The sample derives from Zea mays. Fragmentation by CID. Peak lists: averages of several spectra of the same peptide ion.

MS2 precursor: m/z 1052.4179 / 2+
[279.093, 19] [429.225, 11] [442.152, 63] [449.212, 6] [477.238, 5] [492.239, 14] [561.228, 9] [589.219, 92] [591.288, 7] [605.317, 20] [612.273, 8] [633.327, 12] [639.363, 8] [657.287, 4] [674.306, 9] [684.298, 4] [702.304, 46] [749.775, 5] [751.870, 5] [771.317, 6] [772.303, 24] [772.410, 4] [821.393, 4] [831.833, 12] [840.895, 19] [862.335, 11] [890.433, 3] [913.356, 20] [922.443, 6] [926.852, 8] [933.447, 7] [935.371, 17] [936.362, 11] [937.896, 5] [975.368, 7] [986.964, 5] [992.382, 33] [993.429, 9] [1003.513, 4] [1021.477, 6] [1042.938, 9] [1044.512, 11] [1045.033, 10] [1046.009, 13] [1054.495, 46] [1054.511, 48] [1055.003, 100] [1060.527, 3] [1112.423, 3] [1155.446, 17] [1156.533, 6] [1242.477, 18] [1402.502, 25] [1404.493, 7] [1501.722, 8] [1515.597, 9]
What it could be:
* DYYFIC(cam)SYGYC(cam)YNGMK, very high
Modifications: carbamidomethylation on C6 and carbamidomethylation on C11
Calculated mass: 2102.8213 Da
Explained intensity: 52%
Cleavages seen: 11 of 15
Stretches of unproven order: D1-Y2, N13-K16
Matched peaks: 589.219 [b4], 442.152 [b3], 702.304 [b5], 992.382 [y8], 1402.502 [y11], 772.303 [y6], 913.356 [y14^2], 279.093 [b2], 1242.477 [y10], 935.371 [y7], 1155.446 [y9], 831.833 [y13^2], 936.362 [y7 isotope], 862.335 [b6], 674.306 [a5], 561.228 [a4], 1515.597 [y12], 612.273 [y5], 975.368 [y8-17], 449.212 [y4], 749.775 [y12-17^2], 684.298 [b5-18], 1112.423 [b8]